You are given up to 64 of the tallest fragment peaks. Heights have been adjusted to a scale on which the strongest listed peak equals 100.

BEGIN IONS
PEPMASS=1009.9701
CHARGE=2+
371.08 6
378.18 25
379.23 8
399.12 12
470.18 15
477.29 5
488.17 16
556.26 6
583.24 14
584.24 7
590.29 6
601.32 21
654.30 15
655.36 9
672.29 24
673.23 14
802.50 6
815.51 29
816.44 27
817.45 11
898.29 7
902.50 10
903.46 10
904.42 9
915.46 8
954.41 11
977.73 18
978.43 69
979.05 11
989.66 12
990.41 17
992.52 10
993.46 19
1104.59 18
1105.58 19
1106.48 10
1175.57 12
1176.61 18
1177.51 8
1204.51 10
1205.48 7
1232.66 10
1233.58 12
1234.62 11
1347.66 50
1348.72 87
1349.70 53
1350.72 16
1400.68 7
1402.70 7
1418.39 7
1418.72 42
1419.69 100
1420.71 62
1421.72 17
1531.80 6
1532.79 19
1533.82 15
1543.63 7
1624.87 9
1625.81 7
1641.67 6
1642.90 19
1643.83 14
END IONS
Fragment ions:
y3 +AC[Carbamidomethyl]K 378.18
y4 +V 477.29
y5 +L 590.29
y7 +PQ 815.51
y8 +S 902.50
y9 +S 989.66
y10 +D 1104.59
y11 +A 1175.57
y12 +G 1232.66
y13 +N[Deamidated] 1347.66
y14 +A 1418.72
y15 +I 1531.80
b5 488.17
b6 +I 601.32
b7 +A 672.29
b10 +N[Deamidated]GA 915.46
b13 +DSS 1204.51
b17 1641.67
y14-H2O 1400.68
b4-H2O 399.12
b5-H2O 470.18
b6-H2O 583.24
b7-H2O 654.30
b10-NH3 898.29
y3 isotope 379.23
b13 isotope 1205.48
Rank 1: ETDAAIAN[Deamidated]GADSSPQLVAC[Carbamidomethyl]K (prob. 90%)
Theoretical neutral mass: 2017.9263 Da
Intensity explained: 34%
Bond coverage: 12 of 19
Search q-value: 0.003
Order taken from the database: E1-A5, P14-Q15, A18-K20

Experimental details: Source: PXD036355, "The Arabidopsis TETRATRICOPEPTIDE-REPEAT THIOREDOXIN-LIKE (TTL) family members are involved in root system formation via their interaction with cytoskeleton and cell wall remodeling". organism=Arabidopsis thaliana. Recorded for this sample: material: seedlings (2-week-old); extract: anti-GFP immunoprecipitate. Cleaved with trypsin. Note that the instrument was Orbitrap Fusion. Fragment tolerance: 0.5 m/z.